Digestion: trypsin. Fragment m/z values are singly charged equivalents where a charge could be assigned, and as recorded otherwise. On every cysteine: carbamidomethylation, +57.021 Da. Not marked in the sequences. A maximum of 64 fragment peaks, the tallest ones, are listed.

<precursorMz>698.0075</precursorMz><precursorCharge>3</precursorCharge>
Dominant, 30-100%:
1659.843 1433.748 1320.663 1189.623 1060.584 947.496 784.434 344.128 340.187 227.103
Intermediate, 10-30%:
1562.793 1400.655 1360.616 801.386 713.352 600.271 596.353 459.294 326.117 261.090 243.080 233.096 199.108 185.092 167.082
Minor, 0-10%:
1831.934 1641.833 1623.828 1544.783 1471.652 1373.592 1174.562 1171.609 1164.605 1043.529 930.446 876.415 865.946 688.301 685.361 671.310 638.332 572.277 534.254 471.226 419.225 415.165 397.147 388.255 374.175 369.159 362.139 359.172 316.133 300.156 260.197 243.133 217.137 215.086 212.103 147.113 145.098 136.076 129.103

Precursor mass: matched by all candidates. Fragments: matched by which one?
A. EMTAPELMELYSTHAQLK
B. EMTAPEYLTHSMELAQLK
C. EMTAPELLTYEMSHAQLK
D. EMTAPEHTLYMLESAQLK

Answer: A (EMTAPELMELYSTHAQLK).

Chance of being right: 0.99
Annotated peaks: 129.103 (y1-H2O); 136.076 (imm(Y)); 147.113 (y1); 199.108 (int(PE-CO)); 227.103 (int(PE)); 233.096 (a2); 243.080 (b2-H2O); 243.133 (int(EL)); 260.197 (y2); 261.090 (b2); 340.187 (int(PEL)); 344.128 (b3-H2O); 362.139 (b3); 374.175 (int(ELM)); 388.255 (y3); 415.165 (b4-H2O); 459.294 (y4); 471.226 (int(PELM)); 596.353 (y5); 600.271 (int(PELME)); 713.352 (int(PELMEL)); 784.434 (y7); 865.946 (y15 2+); 947.496 (y8); 1060.584 (y9); 1171.609 (y10-H2O); 1189.623 (y10); 1320.663 (y11); 1433.748 (y12); 1544.783 (y13-H2O); 1562.793 (y13); 1641.833 (y14-H2O); 1659.843 (y14); 1831.934 (y16)